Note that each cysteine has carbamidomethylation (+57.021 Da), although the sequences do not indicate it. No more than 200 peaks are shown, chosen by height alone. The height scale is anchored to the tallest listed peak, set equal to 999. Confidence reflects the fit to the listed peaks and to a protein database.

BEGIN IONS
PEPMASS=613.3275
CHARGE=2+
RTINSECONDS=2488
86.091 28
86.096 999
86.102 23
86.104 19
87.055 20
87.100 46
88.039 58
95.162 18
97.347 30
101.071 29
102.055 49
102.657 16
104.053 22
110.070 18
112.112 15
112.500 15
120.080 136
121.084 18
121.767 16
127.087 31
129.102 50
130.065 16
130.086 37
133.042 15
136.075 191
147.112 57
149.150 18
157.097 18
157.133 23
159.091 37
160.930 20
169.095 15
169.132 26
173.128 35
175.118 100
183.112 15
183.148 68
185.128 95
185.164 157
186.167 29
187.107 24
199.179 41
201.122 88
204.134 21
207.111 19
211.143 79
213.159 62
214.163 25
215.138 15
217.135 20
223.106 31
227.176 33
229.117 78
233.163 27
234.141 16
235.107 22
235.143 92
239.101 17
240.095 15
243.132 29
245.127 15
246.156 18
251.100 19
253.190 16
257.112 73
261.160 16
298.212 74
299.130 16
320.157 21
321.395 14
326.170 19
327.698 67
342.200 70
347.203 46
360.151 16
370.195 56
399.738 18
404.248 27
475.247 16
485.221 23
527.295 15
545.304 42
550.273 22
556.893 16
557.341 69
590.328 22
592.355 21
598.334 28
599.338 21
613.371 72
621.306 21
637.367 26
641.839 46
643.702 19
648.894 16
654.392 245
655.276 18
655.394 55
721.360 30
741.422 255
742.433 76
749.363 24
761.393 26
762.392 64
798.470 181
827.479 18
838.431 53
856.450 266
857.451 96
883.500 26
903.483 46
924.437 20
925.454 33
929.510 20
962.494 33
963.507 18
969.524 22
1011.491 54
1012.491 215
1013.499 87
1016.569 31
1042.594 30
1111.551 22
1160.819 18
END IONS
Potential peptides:
1) (fo)-LDIDSPPITAR [85%]
2) other [15%]
Mods: formylation on the N-terminus
Chemical formula: C53H88N14O19
Calculated mass: 1224.6350 Da
Observed mass: 1224.640 Da
Peaks accounted for:
86.096  imm L/I
88.039  imm D
175.118  y1
183.148  internal-PI-CO
211.143  internal-PI
215.138  internal-IT
229.117  a2
239.101  b2-H2O
246.156  y2
257.112  b2
327.698  y6²⁺
342.200  a3
347.203  y3
370.195  b3
485.221  b4
557.341  y5
637.367  y6-NH3
654.392  y6
655.394  y6 13C
741.422  y7
838.431  y8-H2O
856.450  y8
857.451  y8 13C
969.524  y9

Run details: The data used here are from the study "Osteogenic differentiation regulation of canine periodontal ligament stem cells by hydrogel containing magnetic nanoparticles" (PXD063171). organism=Canis lupus lupus. Peptides were produced with trypsin as the protease. What were the spectra measured on? Q Exactive.